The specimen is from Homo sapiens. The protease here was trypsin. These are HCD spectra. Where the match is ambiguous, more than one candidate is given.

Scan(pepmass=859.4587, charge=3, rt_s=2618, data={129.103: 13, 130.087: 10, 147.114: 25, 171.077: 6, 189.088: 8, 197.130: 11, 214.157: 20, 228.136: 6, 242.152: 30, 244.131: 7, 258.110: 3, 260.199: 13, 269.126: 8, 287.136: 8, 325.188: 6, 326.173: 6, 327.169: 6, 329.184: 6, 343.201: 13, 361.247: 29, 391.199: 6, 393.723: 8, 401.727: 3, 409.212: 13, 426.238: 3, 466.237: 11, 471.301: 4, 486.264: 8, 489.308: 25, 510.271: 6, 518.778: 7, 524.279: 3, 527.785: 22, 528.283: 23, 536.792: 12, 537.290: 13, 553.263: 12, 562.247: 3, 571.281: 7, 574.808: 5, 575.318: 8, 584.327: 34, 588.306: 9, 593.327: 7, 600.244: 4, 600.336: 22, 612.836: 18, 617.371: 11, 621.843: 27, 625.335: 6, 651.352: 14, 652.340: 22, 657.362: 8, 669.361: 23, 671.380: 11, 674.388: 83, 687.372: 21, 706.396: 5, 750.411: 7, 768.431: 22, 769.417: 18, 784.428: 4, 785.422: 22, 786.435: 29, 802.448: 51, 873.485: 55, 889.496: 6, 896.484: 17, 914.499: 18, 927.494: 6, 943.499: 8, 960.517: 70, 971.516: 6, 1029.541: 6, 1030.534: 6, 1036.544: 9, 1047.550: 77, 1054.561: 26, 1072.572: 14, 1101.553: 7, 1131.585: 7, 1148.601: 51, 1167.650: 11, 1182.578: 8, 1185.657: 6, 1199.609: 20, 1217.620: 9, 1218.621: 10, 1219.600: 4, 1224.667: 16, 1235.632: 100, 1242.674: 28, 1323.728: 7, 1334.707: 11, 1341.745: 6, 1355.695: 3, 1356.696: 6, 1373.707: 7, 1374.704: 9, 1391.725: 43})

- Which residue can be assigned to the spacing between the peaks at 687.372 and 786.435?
  Subtraction gives 99.063, which matches the residue mass of valine (V) (99.068).

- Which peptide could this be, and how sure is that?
  QLTTGSVVQGTLGVSTSSAQGQQTLK
Match probability: 99%

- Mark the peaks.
  1235.632: y12, 674.388: y6, 1047.550: y10, 960.517: y9, 873.485: y8, 1148.601: y11, 802.448: y7, 1391.725: y14, 242.152: b2, 786.435: b8, 361.247: y3, 1242.674: b13, 1054.561: b11-H2O, 147.114: y1, 489.308: y4, 669.361: b7-H2O, 768.431: b8-H2O, 785.422: y7-NH3, 600.336: y5-NH3, 687.372: b7, 214.157: a2, 769.417: b8-NH3, 914.499: b9, 896.484: b9-H2O, 1224.667: y25(2+), 1072.572: b11, 343.201: b3, 129.103: y1-H2O, 260.199: y2, 1167.650: b12-H2O, 1334.707: y13, 617.371: y5, 130.087: y1-NH3, 1218.621: y12-H2O+i, 1217.620: y12-H2O, 588.306: b6, 1374.704: y14-NH3, 657.362: y6-NH3, 943.499: y9-NH3, 269.126: internal-QGT-H2O, 189.088: internal-ST, 287.136: internal-QGT, 1323.728: b14-H2O, 1373.707: y14-H2O, 571.281: b6-NH3, 244.131: internal-GSV, 971.516: b10, 171.077: internal-ST-H2O, 325.188: b3-H2O, 326.173: b3-NH3, 1030.534: y10-NH3, 1185.657: b12, 1341.745: b14, 1029.541: y10-H2O, 228.136: internal-VQ, 329.184: y6-NH3(2+), 574.808: y11(2+), 471.301: y4-H2O, 426.238: b4-H2O, 401.727: y7(2+), 524.279: y10(2+)

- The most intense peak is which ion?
  What appears at m/z 1235.632 is y12, namely the last 12 residues (STSSAQGQQTLK), charge 1+.

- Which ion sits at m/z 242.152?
  The peak at m/z 242.152 is assigned to b2, which represents the first 2 residues (QL), charge 1+.

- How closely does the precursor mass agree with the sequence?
  By calculation the m/z is 859.4557, which means an error of +3.5 ppm.

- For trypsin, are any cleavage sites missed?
  There are none.